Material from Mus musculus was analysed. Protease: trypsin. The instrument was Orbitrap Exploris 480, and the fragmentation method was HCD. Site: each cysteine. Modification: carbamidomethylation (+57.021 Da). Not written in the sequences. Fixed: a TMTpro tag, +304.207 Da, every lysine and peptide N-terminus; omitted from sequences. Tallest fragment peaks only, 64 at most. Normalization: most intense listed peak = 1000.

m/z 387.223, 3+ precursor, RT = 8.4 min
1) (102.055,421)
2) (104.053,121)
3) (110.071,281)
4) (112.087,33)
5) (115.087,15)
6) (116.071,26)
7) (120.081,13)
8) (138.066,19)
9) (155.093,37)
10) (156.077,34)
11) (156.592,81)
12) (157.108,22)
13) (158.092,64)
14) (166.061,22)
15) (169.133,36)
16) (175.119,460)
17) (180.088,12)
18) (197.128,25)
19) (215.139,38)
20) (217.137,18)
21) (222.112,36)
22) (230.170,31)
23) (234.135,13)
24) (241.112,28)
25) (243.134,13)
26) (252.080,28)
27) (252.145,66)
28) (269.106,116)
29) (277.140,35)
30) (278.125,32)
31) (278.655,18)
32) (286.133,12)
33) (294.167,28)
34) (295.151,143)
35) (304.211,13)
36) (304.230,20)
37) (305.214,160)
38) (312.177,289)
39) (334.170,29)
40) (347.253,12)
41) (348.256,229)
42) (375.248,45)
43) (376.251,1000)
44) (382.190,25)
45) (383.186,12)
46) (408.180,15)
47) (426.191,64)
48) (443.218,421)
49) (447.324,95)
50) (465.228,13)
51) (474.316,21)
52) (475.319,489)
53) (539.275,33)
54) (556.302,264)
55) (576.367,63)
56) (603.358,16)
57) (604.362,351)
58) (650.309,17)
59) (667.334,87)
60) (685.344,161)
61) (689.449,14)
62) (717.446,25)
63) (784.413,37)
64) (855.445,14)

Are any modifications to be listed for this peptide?
No.

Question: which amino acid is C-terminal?
Arginine (R).

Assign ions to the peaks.
y1 +R (175.119) | y2 +H (312.177) | y2²⁺ (156.592) | y3 +M (443.218) | y3²⁺ (222.112) | y4 +L (556.302) | y4²⁺ (278.655) | y5 +E (685.344) | y6 +V (784.413) | b1 +A (376.251) | b2 +V (475.319) | b3 +E (604.362) | b4 +L (717.446) | y1-H2O (157.108) | y1-NH3 (158.092) | y2-H2O (294.167) | y2-NH3 (295.151) | y3-NH3 (426.191) | y4-NH3 (539.275) | y5-H2O (667.334) | y5-H2O²⁺ (334.170) | a1 (348.256) | a2 (447.324) | a3 (576.367) | a4 (689.449) | EL-CO internal (215.139) | MH-CO internal (241.112) | EL internal (243.134) | MH internal (269.106) | LMH internal (382.190) | Imm-E (102.055) | Imm-M (104.053) | Imm-H (110.071) | Imm-R-NH3 (112.087) | intact tag (305.214)

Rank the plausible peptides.
AVELMHR [very strong]

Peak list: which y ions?
y1, y2, y3, y4, y5 and y6.

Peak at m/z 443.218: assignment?
The m/z 443.218 peak is y3, meaning the last 3 residues (MHR), charge 1+.

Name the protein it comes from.
tRNA (guanine(26)-N(2))-dimethyltransferase (Trmt1, Q3TX08), residues 188 to 194.